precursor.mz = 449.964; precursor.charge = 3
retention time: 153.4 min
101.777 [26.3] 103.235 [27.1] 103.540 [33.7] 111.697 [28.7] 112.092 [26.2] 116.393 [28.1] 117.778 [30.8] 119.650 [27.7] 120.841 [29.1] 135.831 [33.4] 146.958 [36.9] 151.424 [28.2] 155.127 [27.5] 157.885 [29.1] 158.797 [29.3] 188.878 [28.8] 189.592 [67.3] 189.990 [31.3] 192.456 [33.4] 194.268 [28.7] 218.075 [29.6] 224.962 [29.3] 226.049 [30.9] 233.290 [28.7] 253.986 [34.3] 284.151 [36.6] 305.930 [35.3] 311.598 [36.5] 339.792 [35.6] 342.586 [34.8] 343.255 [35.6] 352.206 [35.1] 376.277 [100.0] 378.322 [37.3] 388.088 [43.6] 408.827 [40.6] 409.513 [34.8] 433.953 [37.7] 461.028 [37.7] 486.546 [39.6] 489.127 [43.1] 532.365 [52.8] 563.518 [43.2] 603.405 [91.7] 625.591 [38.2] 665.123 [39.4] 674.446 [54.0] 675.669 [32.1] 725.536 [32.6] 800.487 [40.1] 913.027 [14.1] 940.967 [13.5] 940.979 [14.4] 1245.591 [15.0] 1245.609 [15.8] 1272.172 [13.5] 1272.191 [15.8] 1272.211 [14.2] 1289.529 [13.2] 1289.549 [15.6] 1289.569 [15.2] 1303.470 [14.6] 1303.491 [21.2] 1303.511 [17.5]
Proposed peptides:
- [TMT6plex]-LLFAAAGVK[TMT6plex]: probable
Modifications: a TMT 6/10/11-plex tag on the N-terminus and a TMT 6/10/11-plex tag on K9 | Formula: C59[13C]8H112N12[15N]2O14 | Matched intensity: 16% | Cleavages seen: 5 of 8 | Precursor neutral mass: 1346.870 Da | Order taken from the database: L2-F3, G7-V8
Matched peaks: 343.255 b1, 376.277 y1, 532.365 y3, 603.405 b3, 674.446 b4

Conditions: The sample was obtained from Mytilus galloprovincialis. The peptides result from digestion with trypsin. What were the spectra measured on? LTQ Orbitrap Elite.